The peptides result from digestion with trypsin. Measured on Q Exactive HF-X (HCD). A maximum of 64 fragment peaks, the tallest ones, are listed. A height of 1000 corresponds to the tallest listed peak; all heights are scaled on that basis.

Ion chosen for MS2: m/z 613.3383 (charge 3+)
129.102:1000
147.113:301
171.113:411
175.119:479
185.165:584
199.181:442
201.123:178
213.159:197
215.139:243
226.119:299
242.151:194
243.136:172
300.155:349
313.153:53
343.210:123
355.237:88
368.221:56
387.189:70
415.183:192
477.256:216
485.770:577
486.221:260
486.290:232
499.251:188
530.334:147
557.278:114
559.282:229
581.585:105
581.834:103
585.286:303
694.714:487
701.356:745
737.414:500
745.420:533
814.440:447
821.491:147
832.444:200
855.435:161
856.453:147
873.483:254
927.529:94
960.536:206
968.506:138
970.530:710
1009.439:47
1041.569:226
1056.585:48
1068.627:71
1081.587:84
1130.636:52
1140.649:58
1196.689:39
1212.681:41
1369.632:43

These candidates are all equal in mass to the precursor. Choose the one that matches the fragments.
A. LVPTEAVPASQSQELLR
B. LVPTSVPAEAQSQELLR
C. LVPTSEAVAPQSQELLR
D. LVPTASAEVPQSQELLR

(C)
Ion matches (b and y): 5 for A, 5 for B, 9 for C and 7 for D.

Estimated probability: 99%
Ions assigned: y(1) = 175.119, a(2) = 185.165, b(2) = 213.159, int. AVA = 242.151, int. PQS = 313.153, int. SEAV = 387.189, int. PTSE = 415.183, y(8)-NH3++ = 477.256, y(8)++ = 485.770, int. PTSEA = 486.221, y(4) = 530.334, int. PTSEAV = 585.286, y(6) = 745.420, y(7)-NH3 = 856.453, y(7) = 873.483, y(8) = 970.530, y(9) = 1041.569, y(10) = 1140.649
Probably co-isolated: GLELLAASEAPR (2+), giving b(2) = 171.113, b(3) = 300.155, y(3) = 343.210, y(5) = 559.282, y(7) = 701.356, y(8) = 814.440, y(9) = 927.529